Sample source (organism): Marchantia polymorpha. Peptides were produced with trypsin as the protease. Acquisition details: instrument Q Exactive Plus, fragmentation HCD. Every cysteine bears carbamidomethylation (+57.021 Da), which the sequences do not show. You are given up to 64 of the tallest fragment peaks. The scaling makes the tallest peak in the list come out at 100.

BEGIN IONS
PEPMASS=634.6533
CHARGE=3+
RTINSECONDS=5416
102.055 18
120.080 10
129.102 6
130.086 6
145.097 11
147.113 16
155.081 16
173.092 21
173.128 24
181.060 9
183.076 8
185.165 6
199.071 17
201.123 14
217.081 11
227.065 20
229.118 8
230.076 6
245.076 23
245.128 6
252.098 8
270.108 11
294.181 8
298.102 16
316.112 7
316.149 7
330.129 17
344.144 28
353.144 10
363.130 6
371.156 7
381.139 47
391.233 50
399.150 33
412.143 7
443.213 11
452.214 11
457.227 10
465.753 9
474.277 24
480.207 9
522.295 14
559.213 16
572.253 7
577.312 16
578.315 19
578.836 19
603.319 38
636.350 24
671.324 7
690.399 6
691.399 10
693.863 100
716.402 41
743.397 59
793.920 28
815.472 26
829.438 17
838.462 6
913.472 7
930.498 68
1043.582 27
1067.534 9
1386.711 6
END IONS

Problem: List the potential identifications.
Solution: EDATVDDLIDVIEGNRK 99%

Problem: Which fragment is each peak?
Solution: 147.113 -> y1; 474.277 -> y4; 603.319 -> y5; 716.402 -> y6; 815.472 -> y7; 930.498 -> y8; 465.753 -> y8++; 1043.582 -> y9; 522.295 -> y9++; 578.836 -> y10++; 636.350 -> y11++; 1386.711 -> y12; 693.863 -> y12++; 743.397 -> y13++; 793.920 -> y14++; 829.438 -> y15++; 245.076 -> b2; 316.112 -> b3; 129.102 -> y1-H2O; 130.086 -> y1-NH3; 913.472 -> y8-NH3; 227.065 -> b2-H2O; 298.102 -> b3-H2O; 399.150 -> b4-H2O; 102.055 -> a1; 217.081 -> a2; 145.097 -> internal-AT-CO; 155.081 -> internal-AT-H2O; 173.092 -> internal-AT; 173.128 -> internal-TV-CO; 201.123 -> internal-TV; 229.118 -> internal-DL; 316.149 -> internal-TVD; 330.129 -> internal-VDD; 344.144 -> internal-DDL; 443.213 -> internal-VDDL; 457.227 -> internal-DDLI